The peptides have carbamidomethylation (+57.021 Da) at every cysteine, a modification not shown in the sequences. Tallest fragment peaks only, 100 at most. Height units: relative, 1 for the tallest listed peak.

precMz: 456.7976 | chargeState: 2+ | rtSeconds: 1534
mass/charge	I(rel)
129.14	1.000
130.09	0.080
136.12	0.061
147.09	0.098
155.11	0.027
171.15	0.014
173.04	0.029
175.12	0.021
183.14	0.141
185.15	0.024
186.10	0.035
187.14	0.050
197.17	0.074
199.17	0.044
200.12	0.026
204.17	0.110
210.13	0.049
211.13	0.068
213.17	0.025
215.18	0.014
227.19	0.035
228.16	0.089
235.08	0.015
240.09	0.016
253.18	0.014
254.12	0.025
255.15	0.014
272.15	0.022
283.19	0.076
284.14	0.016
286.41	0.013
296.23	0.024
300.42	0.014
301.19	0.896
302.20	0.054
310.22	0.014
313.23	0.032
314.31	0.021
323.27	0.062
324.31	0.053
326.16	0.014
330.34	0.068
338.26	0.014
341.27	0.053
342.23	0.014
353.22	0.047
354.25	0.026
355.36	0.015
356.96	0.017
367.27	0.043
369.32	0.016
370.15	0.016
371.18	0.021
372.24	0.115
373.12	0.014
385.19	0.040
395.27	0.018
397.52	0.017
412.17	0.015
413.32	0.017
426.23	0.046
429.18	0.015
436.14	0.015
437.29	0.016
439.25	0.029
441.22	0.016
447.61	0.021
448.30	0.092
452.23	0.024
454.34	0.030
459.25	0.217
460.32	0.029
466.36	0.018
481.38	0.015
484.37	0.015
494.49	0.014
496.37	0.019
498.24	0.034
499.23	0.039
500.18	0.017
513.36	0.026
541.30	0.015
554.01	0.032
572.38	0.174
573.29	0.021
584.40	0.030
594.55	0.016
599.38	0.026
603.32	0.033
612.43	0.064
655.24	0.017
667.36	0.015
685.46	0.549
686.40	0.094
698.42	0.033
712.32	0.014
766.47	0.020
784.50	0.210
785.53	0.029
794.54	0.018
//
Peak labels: y1-H2O (129.14), y1 (147.09), y2-H2O (186.10), y2 (204.17), b2-H2O (210.13), b2-NH3 (211.13), b2 (228.16), y3-H2O (283.19), y3 (301.19), a3 (313.23), b3-H2O (323.27), b3 (341.27), y4 (372.24), y4 isotope (373.12), b4 (454.34), y5 (459.25), y5 isotope (460.32), a5 (513.36), y6 (572.38), y6 isotope (573.29), a6 (584.40), b6 (612.43), y7 (685.46), y7 isotope (686.40), y8 (784.50), y8 isotope (785.53)
Assignment: KVLISAPGK
How sure: 0.99
Also possible: none
Mods: none
Formula: C42H77N11O11
Calculated mass: 911.5804 Da
Precursor error: +0.3 ppm
Matched intensity: 67%
Bonds covered: 8 of 8
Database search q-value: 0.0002
Residues whose order the peaks leave open: none

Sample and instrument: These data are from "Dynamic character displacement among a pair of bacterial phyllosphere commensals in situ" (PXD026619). Species listed for the study: Rhizobium sp. Leaf68 and Sphingomonas sp. Leaf257. Protein digestion was performed with trypsin. Tandem mass spectra were obtained on Orbitrap Fusion by means of HCD fragmentation. Fragment tolerance: 0.5 m/z.